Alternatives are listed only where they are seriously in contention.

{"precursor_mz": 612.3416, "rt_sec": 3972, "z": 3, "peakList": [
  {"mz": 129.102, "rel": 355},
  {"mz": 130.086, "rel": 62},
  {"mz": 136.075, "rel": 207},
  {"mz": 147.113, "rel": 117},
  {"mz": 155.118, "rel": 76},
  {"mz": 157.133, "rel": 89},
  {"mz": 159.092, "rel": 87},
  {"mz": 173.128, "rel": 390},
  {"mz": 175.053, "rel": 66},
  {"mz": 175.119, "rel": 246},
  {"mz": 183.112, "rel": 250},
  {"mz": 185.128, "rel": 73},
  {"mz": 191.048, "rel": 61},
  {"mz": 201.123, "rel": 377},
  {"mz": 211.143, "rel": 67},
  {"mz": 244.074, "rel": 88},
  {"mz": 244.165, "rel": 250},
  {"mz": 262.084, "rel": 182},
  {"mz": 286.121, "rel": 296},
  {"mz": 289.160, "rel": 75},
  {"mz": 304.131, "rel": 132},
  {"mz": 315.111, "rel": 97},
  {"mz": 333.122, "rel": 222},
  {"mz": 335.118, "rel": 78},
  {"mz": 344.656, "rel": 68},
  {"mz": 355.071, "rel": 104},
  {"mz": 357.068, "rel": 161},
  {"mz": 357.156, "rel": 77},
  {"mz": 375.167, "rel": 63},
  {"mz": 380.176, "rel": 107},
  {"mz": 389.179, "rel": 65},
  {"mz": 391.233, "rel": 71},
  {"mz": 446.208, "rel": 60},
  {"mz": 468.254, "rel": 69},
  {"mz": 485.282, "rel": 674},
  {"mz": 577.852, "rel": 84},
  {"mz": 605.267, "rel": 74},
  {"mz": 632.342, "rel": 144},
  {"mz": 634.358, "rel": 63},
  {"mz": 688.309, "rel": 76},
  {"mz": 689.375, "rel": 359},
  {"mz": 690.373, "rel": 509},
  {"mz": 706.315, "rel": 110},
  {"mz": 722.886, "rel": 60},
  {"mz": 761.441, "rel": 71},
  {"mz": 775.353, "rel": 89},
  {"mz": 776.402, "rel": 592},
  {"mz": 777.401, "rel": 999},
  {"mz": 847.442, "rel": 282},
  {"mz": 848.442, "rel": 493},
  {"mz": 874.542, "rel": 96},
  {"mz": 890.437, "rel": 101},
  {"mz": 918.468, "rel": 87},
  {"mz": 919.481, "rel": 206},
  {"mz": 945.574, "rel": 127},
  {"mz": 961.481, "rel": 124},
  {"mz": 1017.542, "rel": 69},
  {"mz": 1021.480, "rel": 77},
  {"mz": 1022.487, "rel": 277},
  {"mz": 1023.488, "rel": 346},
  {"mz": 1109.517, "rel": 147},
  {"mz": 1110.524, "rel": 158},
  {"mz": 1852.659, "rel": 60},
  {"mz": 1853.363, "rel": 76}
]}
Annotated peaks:
- 147.113: y1
- 244.165: y2
- 391.233: y3
- 761.441: y6
- 874.542: y7
- 945.574: y8
- 605.267: b5
- 706.315: b6
- 389.179: b7(2+)
- 890.437: b8
- 961.481: b9
- 722.886: b13(2+)
- 129.102: y1-H2O
- 130.086: y1-NH3
- 688.309: b6-H2O
- 344.656: b6-H2O(2+)
- 380.176: b7-H2O(2+)
Best candidate: RTSMETALALEKLFPK (90%)
Modified residues: none
Elemental formula: C82H139N21O24S
Monoisotopic mass: 1834.0023 Da
Matched intensity: 17%
Bonds covered: 9 of 15
Protein match: F-box only protein 22 (FBXO22, Q8NEZ5)
Protein positions: 126-141
Protein's organism: Homo sapiens
Measured neutral mass: 1834.003 Da
Residues the ladder does not order: R1-E5, E11-L13

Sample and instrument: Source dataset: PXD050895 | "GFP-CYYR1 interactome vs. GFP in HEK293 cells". This one is from Homo sapiens. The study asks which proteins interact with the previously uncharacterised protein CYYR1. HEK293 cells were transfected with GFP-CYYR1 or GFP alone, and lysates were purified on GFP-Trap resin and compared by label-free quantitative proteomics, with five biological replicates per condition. Sample details: strain: HEK293; material: cell lysate; extract: GFP-Trap affinity pull-down. enzyme=trypsin. The spectra come from Q Exactive HF-X, and fragmentation was by HCD.